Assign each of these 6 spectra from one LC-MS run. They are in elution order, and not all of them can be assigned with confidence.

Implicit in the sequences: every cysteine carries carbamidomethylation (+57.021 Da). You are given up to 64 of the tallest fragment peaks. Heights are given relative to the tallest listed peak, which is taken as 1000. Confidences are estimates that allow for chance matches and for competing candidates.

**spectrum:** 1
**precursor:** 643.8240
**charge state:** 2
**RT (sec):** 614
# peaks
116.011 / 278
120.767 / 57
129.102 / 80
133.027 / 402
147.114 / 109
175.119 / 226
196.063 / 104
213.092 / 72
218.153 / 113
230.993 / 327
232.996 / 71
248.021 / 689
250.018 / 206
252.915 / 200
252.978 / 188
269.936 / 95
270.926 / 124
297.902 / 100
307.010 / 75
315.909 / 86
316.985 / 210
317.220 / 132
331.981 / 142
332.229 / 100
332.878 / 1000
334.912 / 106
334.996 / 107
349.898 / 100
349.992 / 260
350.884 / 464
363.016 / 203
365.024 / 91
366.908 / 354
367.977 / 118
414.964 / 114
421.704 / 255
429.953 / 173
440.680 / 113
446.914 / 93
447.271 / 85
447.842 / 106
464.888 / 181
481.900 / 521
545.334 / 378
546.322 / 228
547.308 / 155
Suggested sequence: unknown

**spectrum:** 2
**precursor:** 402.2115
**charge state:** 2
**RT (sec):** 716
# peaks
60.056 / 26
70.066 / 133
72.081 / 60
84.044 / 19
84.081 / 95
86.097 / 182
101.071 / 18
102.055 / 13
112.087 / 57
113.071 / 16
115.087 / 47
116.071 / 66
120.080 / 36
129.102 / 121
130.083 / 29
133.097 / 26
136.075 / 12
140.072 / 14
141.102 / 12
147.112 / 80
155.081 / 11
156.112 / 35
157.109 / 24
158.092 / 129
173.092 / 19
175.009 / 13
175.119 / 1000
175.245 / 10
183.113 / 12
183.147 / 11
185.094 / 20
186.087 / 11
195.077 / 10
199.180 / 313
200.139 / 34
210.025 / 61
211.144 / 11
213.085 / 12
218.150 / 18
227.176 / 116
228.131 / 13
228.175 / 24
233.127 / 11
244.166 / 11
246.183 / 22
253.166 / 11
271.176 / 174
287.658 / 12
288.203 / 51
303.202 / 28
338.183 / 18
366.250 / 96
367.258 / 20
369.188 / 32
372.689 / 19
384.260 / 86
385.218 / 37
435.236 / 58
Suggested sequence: not identified

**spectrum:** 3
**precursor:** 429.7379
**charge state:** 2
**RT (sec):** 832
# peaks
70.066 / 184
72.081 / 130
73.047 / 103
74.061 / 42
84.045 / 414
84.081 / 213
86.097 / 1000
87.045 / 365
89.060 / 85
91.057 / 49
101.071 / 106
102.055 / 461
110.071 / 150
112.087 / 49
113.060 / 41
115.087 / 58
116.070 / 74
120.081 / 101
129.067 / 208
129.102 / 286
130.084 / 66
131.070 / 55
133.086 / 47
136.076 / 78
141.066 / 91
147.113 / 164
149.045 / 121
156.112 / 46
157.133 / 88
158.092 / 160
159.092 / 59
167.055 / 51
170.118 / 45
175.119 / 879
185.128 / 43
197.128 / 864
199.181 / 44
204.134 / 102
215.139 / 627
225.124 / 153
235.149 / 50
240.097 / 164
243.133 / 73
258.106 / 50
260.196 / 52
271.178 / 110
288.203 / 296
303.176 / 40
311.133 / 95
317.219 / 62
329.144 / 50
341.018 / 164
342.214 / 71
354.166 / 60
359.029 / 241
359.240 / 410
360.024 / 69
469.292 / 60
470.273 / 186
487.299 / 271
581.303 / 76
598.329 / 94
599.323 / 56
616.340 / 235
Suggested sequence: ELEQAIR (45%); else ELEQALR (45%)
Identified fragments for the first candidate:
* 84.045 = imm(E-H2O)
* 86.097 = imm(L/I)
* 101.071 = imm(Q)
* 102.055 = a1
* 112.087 = imm(R-NH3)
* 157.133 = internal AI-CO
* 158.092 = y1-NH3
* 175.119 = y1
* 185.128 = internal AI
* 215.139 = a2
* 225.124 = b2-H2O
* 243.133 = b2
* 271.178 = y2-NH3
* 288.203 = y2
* 311.133 = internal EQA-H2O
* 329.144 = internal EQA
* 342.214 = y3-NH3
* 354.166 = b3-H2O
* 359.240 = y3
* 469.292 = y4-H2O
* 470.273 = y4-NH3
* 487.299 = y4
* 598.329 = y5-H2O
* 616.340 = y5

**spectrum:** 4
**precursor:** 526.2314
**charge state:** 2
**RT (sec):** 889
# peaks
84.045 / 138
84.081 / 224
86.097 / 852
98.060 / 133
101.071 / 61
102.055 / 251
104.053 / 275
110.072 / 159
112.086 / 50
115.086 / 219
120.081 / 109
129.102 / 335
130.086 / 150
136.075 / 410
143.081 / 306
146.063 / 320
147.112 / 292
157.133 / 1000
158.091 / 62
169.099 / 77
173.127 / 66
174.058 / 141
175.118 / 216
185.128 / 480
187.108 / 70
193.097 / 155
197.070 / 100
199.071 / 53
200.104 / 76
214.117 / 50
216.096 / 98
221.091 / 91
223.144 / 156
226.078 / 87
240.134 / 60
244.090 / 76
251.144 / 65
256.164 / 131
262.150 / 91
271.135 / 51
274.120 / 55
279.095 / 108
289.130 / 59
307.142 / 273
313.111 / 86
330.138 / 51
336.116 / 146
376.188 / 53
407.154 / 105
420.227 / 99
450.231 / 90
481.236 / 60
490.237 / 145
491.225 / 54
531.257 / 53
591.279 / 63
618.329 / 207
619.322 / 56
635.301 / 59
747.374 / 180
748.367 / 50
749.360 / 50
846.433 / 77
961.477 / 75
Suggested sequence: (+42.01)-MENSQLCK (85%)
PTMs: acetylation on the N-terminus | Elemental formula: C41H70N12O16S2 | Species: Mus musculus
Identified fragments:
* 84.045 = imm(E-H2O)
* 84.081 = imm(K-NH3)
* 86.097 = imm(L/I)
* 101.071 = imm(Q)
* 102.055 = imm(E)
* 104.053 = imm(M)
* 129.102 = y1-H2O
* 130.086 = y1-NH3
* 146.063 = a1
* 147.112 = y1
* 174.058 = b1
* 289.130 = y2-H2O
* 307.142 = y2
* 330.138 = internal NSQ
* 420.227 = y3
* 531.257 = y4-NH3
* 749.360 = y6

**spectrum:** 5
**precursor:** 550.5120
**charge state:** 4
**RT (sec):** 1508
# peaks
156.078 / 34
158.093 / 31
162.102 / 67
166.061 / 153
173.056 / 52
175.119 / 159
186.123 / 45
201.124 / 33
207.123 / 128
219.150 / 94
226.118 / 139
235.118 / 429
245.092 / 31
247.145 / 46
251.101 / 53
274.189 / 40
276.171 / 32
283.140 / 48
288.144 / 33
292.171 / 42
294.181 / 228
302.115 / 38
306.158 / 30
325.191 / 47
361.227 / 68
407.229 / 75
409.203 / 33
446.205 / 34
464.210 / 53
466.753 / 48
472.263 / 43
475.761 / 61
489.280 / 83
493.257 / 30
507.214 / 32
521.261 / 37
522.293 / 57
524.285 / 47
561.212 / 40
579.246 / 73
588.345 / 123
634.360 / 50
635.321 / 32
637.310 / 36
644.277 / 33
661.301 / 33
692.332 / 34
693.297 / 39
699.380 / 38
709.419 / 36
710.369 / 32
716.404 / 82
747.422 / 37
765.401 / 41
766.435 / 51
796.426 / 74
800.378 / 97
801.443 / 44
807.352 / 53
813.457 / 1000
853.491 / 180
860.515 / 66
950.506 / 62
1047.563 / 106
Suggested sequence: unassigned

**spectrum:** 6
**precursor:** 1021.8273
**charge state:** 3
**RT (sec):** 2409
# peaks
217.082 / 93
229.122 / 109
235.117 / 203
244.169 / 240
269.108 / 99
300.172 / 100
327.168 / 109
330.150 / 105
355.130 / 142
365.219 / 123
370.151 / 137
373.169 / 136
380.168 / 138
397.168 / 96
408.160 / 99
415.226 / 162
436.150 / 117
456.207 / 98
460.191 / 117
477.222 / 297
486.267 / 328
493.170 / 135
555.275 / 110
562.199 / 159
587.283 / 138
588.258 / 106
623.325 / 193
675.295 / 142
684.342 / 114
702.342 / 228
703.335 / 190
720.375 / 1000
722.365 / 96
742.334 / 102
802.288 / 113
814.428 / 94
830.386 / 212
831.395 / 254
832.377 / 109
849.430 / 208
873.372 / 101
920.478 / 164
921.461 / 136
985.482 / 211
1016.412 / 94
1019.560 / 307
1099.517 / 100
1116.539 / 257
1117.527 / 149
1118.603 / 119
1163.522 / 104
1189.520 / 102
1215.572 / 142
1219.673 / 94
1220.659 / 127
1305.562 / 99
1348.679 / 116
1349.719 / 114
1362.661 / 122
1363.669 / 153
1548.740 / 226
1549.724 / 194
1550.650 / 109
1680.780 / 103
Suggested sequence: TVLDSGISELMTHMWFVMHQPHAGNPK (90%)
PTMs: none | Elemental formula: C136H207N37O38S3 | Species: Mus musculus
Identified fragments:
* 244.169 = y2
* 370.151 = internal MTH
* 373.169 = internal LDSG
* 380.168 = internal HAGN
* 415.226 = y4
* 477.222 = internal PHAGN
* 486.267 = y5
* 555.275 = b6-H2O
* 623.325 = y6
* 720.375 = y7
* 831.395 = y8-NH3
* 985.482 = y9
* 1099.517 = y10-NH3
* 1116.539 = y10
* 1163.522 = b20-H2O^2+
* 1362.661 = y12
* 1363.669 = y12 M+1
* 1548.740 = y13

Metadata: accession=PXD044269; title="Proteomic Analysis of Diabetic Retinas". Organism(s): Mus musculus. The study asks how diabetes changes the retinal proteome and O-glycoproteome in mice. Retinas from streptozotocin-induced diabetic and vehicle-treated control mice were taken 12 weeks after injection and analysed by global GeLC-MS/MS proteomics, with a separate O-glycan enriched workflow. Conditions of this sample: strain: C57BL/6J; material: retina; extract: global proteome (no glycan enrichment). Protease used: trypsin. Measured on LTQ Orbitrap Velos (HCD).